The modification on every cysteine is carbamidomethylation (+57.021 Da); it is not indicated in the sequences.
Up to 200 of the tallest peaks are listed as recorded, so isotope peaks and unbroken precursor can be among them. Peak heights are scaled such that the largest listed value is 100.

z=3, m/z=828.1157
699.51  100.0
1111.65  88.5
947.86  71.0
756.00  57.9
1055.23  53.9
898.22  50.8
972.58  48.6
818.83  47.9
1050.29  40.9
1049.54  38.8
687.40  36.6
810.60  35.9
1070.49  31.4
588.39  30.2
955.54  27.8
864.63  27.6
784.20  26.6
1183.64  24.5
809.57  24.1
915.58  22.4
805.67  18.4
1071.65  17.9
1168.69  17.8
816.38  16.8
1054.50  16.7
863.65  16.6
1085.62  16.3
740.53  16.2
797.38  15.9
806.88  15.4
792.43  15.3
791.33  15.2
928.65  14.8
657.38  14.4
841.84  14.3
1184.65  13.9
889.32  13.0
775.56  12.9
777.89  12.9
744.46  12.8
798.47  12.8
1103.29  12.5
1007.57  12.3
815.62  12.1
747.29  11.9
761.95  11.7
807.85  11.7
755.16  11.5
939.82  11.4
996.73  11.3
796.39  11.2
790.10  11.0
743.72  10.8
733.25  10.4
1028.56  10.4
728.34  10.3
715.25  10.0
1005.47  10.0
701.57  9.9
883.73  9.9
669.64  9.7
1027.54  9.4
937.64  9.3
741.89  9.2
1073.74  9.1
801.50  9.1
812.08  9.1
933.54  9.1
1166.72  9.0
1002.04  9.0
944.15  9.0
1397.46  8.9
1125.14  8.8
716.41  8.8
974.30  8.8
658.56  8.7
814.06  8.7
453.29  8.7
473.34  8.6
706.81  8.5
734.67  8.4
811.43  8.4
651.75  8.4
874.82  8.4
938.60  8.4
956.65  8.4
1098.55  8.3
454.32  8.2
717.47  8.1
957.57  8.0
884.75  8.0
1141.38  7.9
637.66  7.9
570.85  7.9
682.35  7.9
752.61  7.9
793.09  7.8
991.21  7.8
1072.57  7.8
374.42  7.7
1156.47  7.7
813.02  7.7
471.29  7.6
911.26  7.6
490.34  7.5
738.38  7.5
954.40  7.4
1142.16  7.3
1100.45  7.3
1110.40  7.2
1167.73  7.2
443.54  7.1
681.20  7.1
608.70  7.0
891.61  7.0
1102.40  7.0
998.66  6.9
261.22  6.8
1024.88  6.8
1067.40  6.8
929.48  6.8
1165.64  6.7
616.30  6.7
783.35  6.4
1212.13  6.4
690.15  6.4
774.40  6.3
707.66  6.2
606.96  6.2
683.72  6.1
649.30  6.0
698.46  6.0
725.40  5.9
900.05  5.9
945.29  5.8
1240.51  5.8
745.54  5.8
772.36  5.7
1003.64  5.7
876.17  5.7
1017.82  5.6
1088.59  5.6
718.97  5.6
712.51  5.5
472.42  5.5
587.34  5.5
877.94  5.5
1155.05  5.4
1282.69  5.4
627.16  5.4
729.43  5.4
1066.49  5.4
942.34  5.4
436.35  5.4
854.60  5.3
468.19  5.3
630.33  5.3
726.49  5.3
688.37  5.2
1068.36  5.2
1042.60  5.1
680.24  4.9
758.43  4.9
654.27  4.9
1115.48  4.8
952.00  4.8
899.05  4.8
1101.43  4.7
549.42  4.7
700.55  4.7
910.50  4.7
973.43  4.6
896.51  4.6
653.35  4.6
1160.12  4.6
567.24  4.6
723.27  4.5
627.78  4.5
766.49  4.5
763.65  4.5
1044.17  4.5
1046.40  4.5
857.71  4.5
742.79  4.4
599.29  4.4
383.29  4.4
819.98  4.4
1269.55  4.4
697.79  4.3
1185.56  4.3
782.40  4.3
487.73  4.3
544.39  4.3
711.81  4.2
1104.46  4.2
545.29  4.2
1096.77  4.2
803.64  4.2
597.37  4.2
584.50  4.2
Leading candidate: ILSCAGNVINVANAIGDIVDVLNK
ID confidence: secure
Other contenders: none in contention
Mods: only the fixed ones
Chemical formula: C107H184N30O35S
Error: -0.3 ppm
Explained intensity: 32%
Backbone bonds with an ion: 12 of 23
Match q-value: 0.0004
Taxon: Saccharomyces cerevisiae
Neutral mass: 2481.325 Da
Stretches of unproven order: I1-V8, V11-A14, D17-I18
Ion assignments: y2 = 261.22, y3 = 374.42, y4 = 473.34, y5 = 588.39, y6 = 687.40, y8 = 915.58, y9 = 972.58, y10 = 1085.62, y15^2 = 777.89, b8 = 815.62, b9 = 928.65, b10 = 1042.60, b14^2 = 699.51, b15^2 = 756.00, b18^2 = 898.22, b19^2 = 947.86, b21^2 = 1055.23, b22^2 = 1111.65, b23^2 = 1168.69, y9-17 = 955.54, b8-18 = 797.38, b20^2 or y20^2 = 1005.47, y6 iso1 = 688.37, b9 iso1 = 929.48, y9-17 iso1 = 956.65, y9 iso1 = 973.43

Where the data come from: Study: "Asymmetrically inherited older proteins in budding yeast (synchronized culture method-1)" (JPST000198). The specimen is from Saccharomyces cerevisiae. Experimental condition: material: mother cells; treatment: alpha-factor synchronization; time: one cell cycle after G1 release; fraction: fraction 3. The proteins underwent trypsin digestion. The peptides were measured on LTQ Orbitrap. MS2 resolution: low (0.5 m/z tolerance).